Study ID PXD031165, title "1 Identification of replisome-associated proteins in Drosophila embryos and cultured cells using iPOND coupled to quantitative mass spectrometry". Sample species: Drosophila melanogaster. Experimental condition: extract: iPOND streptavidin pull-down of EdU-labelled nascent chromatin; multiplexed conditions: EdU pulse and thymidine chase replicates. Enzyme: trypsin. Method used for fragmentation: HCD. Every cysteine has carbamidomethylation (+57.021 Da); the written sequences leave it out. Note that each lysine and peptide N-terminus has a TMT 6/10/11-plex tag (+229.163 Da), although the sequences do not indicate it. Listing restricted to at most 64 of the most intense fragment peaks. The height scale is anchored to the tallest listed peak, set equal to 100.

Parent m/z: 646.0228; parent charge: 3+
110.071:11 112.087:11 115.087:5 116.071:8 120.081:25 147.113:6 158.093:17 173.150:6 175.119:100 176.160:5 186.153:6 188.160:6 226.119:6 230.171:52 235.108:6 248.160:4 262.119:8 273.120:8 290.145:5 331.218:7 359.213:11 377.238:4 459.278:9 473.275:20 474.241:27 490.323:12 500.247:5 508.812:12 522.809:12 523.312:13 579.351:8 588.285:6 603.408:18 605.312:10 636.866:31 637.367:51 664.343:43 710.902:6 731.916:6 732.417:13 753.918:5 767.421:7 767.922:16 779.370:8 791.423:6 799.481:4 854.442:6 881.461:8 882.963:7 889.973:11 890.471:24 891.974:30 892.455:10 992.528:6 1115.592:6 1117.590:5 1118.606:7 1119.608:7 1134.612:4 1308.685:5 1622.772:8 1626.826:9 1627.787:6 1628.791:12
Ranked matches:
1. EDNKVIDFNLDR (0.99)
Modified residues: only the fixed ones
Chemical formula: C79[13C]8H140N20[15N]2O27
Calculated mass: 1935.0467 Da
Intensity explained: 53%
Species: Drosophila melanogaster
Measured neutral mass: 1935.047 Da
Order taken from the database: F8-N9
Peak assignments: y1 +R = 175.119; y2 +D = 290.145; y5 +FNL = 664.343; y6 +D = 779.370; y7 +I = 892.455; y10++ +NKV = 731.916; b1 +E = 359.213; b2 +D = 474.241; b3 +N = 588.285; b4++ +K = 473.275; b5++ +V = 522.809; b6++ +I = 579.351; b7++ +D = 636.866; b9++ +FN = 767.421; y1-NH3 = 158.093; y2-NH3 = 273.120; y4-NH3 = 500.247; a1 = 331.218; int. FN = 262.119; imm R-NH3 = 112.087; imm F = 120.081; cleaved tag = 230.171; b5++ iso1 = 523.312